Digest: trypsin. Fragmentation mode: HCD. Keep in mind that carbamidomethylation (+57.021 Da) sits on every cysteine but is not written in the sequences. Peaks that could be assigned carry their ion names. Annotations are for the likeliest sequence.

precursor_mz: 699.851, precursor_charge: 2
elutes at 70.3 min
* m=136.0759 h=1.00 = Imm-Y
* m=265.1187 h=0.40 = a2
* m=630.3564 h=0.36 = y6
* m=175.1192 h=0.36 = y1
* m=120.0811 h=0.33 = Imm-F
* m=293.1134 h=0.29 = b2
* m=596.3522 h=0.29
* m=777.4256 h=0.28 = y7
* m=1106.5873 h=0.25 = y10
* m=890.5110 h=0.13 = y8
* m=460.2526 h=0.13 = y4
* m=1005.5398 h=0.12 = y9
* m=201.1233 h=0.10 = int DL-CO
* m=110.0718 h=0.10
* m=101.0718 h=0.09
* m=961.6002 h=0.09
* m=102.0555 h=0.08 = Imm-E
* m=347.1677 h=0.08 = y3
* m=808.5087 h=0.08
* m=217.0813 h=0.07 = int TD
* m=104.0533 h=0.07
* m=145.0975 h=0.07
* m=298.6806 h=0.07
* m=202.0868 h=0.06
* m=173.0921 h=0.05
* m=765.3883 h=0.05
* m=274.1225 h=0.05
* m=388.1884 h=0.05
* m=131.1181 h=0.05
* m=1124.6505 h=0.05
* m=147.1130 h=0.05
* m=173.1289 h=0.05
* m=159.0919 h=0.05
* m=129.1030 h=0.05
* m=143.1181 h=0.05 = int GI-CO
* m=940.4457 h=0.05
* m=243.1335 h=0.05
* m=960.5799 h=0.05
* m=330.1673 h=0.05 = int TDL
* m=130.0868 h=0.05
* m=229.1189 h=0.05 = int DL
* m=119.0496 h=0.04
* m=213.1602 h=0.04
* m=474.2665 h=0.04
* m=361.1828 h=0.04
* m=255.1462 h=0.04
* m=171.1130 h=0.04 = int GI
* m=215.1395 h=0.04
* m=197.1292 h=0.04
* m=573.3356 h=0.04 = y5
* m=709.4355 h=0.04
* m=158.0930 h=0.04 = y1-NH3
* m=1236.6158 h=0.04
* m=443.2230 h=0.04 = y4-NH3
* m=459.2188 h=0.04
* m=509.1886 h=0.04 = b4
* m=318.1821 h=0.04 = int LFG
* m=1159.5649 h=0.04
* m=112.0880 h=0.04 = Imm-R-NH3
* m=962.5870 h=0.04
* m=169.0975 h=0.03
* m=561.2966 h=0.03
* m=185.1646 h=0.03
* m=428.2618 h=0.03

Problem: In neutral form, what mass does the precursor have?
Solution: 1397.687 Da, calculated as (m/z − 1.00728) × 2.

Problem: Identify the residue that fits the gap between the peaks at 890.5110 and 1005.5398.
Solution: The two peaks differ by 115.0288; this matches aspartate (D), residue mass 115.0269.

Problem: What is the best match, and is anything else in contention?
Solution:
* YETDLFGILGDR - 99%

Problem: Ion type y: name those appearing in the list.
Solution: y1, y3, y4, y5, y6, y7, y8, y9 and y10.

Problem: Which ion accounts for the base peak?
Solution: m/z 136.0759 is labelled Imm-Y, which refers to the immonium ion of tyrosine.